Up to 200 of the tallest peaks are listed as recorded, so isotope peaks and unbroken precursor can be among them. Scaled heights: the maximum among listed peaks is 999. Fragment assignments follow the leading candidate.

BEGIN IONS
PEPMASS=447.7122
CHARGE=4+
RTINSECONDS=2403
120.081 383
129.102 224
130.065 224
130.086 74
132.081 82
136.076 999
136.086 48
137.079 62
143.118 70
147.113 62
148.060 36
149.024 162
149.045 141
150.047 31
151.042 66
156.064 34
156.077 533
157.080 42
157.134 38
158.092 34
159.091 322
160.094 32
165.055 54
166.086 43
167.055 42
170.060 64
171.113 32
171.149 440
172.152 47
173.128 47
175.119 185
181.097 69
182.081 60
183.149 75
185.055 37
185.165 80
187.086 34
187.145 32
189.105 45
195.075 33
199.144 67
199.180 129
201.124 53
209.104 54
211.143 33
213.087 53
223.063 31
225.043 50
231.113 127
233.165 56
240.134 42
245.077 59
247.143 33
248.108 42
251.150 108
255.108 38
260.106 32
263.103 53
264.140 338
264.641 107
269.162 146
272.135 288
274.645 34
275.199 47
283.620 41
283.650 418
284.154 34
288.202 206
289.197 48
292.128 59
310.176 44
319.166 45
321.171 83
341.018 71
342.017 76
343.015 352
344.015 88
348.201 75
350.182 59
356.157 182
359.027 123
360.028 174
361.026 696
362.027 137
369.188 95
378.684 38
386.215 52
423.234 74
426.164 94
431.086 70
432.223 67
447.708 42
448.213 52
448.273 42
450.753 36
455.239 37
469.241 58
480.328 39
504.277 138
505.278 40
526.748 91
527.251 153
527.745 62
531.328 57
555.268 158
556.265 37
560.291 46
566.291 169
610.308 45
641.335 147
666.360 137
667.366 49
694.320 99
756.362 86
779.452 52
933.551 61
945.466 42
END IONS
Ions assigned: 136.076 = imm Y | 159.091 = imm W | 272.135 = b2+ | 288.202 = y2+ | 175.119 = y1+ | 555.268 = b4+ | 641.335 = y5+ | 504.277 = y4+ | 369.188 = b3+ | 526.748 = y8-H2O++ | 756.362 = y6+ | 321.171 = y5++ | 137.079 = imm Y 13C | 447.708 = precursor++++ | 505.278 = y4+ 13C | 378.684 = y6++ | 255.108 = b2-NH3+ | 158.092 = y1-NH3+ | 160.094 = imm W 13C
Leading candidate: RDPWYQWDHSELR (high, 99%)
Explained intensity: 24%
Observed mass: 1786.820 Da

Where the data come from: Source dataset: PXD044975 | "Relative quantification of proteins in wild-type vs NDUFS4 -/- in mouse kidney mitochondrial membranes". The sample was taken from Mus musculus. Sample conditions: material: kidney mitochondrial membranes; genotype: wild type; health: healthy; time: age 4-5 weeks. The protease here was trypsin. Run on Q Exactive HF, fragmented with HCD.